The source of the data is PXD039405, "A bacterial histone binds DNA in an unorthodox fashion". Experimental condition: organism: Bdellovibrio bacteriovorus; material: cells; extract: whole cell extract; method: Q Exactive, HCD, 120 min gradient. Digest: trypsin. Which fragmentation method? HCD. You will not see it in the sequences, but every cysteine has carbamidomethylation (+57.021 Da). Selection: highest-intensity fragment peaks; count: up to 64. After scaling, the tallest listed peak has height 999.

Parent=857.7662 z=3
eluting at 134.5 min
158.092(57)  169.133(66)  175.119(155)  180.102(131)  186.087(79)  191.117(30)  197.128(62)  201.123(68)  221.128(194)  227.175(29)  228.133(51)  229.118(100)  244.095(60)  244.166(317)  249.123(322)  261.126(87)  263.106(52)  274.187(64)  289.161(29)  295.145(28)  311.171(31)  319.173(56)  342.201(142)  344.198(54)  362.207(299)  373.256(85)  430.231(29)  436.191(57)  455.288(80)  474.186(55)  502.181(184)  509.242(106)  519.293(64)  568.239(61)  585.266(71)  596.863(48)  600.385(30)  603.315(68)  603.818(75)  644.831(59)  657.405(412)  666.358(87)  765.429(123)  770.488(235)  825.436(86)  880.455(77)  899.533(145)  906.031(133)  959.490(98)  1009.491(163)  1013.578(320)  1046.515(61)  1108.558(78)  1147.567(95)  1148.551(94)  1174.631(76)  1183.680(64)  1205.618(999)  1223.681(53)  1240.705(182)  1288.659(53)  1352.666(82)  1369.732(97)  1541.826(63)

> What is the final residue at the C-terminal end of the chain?
Arginine, written R.

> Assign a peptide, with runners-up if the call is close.
NANDGISMVQTAEGGLNEIGNIVVR, probability 99%

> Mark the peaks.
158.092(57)[a2]  169.133(66)[none]  175.119(155)[y1]  180.102(131)[none]  186.087(79)[b2]  191.117(30)[none]  197.128(62)[none]  201.123(68)[none]  221.128(194)[none]  227.175(29)[none]  228.133(51)[internal GGL]  229.118(100)[none]  244.095(60)[internal EGG]  244.166(317)[none]  249.123(322)[none]  261.126(87)[none]  263.106(52)[none]  274.187(64)[y2]  289.161(29)[none]  295.145(28)[none]  311.171(31)[none]  319.173(56)[none]  342.201(142)[none]  344.198(54)[none]  362.207(299)[none]  373.256(85)[y3]  430.231(29)[none]  436.191(57)[none]  455.288(80)[none]  474.186(55)[none]  502.181(184)[none]  509.242(106)[none]  519.293(64)[none]  568.239(61)[b6-NH3]  585.266(71)[b6]  596.863(48)[none]  600.385(30)[y5]  603.315(68)[none]  603.818(75)[none]  644.831(59)[none]  657.405(412)[y6]  666.358(87)[none]  765.429(123)[none]  770.488(235)[y7]  825.436(86)[none]  880.455(77)[none]  899.533(145)[y8]  906.031(133)[none]  959.490(98)[none]  1009.491(163)[none]  1013.578(320)[y9]  1046.515(61)[none]  1108.558(78)[none]  1147.567(95)[none]  1148.551(94)[none]  1174.631(76)[none]  1183.680(64)[y11]  1205.618(999)[none]  1223.681(53)[y12-NH3]  1240.705(182)[y12]  1288.659(53)[none]  1352.666(82)[none]  1369.732(97)[y13]  1541.826(63)[y15]
Probably co-isolated: DILIITSPDDQPLFK (2+, m/z 857.97): b2 229.118, b3 342.201, b4 455.288, y8 959.490, y9 1046.515, y10 1147.567